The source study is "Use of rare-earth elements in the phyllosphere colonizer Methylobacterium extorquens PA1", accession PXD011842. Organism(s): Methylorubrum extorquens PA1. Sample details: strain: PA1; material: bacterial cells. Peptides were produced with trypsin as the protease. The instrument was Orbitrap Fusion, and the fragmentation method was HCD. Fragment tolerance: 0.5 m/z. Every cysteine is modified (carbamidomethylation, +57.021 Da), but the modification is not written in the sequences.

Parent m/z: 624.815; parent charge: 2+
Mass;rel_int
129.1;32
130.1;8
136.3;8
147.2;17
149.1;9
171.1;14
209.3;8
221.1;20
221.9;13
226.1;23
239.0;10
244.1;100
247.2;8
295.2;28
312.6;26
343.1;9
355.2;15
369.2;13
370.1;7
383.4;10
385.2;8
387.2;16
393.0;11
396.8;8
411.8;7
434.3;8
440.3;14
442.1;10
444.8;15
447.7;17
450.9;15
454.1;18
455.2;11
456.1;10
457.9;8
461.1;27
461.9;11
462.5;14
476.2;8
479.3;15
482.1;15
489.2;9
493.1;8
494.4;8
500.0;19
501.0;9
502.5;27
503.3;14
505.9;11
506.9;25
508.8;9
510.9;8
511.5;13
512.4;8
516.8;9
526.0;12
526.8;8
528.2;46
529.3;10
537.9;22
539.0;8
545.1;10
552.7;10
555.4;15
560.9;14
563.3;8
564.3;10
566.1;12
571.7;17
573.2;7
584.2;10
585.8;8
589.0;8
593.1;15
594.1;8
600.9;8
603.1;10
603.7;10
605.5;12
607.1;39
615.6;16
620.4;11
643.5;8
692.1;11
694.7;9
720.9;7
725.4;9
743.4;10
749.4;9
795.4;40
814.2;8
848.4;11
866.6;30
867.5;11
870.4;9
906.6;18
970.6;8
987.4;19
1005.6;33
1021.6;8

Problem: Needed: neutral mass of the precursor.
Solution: The m/z less the proton mass (1.00728), all multiplied by 2, is 1247.615 Da.

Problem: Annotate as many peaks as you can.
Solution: 244.1 = y2, 343.1 = y3, 607.1 = y5, 795.4 = y7, 866.6 = y8, 502.5 = y9^2, 383.4 = b4, 454.1 = b5, 555.4 = b6, 743.4 = b8, 906.6 = b9, 1005.6 = b10, 129.1 = y1-H2O, 725.4 = b8-H2O, 987.4 = b10-H2O, 355.2 = a4, 147.2 = y1 or a2, 136.3 = Y immonium, 867.5 = y8 M+1

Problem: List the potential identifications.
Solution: SSAHATSTYVPK [0.99]